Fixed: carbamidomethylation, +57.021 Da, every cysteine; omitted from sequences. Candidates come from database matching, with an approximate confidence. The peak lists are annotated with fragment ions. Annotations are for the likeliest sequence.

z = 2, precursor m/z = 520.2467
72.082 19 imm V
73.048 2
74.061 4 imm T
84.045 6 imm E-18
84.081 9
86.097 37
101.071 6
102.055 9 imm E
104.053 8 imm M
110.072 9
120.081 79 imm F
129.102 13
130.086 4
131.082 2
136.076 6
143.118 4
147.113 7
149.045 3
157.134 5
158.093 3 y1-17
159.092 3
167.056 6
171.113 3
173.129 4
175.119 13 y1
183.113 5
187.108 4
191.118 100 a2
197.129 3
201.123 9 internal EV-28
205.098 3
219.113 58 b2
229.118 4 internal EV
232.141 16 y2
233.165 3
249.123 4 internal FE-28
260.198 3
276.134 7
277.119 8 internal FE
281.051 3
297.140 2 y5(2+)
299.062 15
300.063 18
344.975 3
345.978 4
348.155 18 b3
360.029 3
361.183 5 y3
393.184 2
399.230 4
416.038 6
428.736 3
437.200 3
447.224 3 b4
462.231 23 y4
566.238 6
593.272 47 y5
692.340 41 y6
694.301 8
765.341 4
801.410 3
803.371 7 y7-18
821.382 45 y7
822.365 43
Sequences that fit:
- AFEVMTEGR, 0.99
Modifications: none
Intensity explained: 66%
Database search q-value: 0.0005
From protein: Lysine--tRNA ligase (lysS, A0ABX6EJ85)
Residues: 70-78
Measured neutral mass: 1038.479 Da

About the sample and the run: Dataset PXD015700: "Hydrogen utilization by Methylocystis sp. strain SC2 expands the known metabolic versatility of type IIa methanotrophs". Sample: Methylocystis hydrogenophila. Cell pellets lysed by sonication in 2% sodium deoxycholate with TCEP at 95 °C, alkylated with iodoacetamide, digested with LysC and trypsin, SDC removed with TFA, C18 desalted; label-free LC-MS/MS on Q Exactive. Sample details: strain: SC2; material: cells. The sample was digested using trypsin. Mass spectrometer: Q Exactive.